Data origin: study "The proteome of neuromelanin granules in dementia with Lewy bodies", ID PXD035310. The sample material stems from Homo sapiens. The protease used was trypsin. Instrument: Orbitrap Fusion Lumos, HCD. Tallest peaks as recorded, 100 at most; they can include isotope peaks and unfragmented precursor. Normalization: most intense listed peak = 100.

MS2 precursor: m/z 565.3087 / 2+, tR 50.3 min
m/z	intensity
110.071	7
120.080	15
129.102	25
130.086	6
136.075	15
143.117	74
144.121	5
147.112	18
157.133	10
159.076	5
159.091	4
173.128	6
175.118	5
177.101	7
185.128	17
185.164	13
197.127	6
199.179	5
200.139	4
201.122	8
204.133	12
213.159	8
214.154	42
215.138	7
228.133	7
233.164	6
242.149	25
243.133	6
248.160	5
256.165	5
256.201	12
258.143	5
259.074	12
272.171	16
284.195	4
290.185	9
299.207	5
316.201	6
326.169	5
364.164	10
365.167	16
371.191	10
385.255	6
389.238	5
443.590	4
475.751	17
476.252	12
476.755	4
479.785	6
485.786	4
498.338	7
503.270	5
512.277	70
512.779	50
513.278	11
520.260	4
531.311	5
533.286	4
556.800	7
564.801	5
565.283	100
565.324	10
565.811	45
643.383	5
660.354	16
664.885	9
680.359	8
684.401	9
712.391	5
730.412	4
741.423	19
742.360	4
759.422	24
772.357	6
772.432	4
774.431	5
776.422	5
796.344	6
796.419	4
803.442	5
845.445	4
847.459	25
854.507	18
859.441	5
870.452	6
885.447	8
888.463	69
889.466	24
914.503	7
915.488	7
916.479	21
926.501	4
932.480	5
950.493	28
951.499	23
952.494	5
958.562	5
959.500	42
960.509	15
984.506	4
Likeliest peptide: (cam)-LAEVEAALEK - 80%; else another sequence or form - 20%
Peak identities:
- y1+, 147.112
- y3+, 389.238
- y5+, 531.311
- y6+, 660.354
- y7+, 759.422
- y8+, 888.463
- y9+, 959.500
- b2+, 242.149
- b3+, 371.191
- y1-H2O+, 129.102
- y1-NH3+, 130.086
- y2-H2O+, 258.143
- y8-H2O+, 870.452
- a1+, 143.117
- a2+, 214.154
- int. AAL, 256.165
- a1+ iso1, 144.121
- y8+ iso1, 889.466
- y9+ iso1, 960.509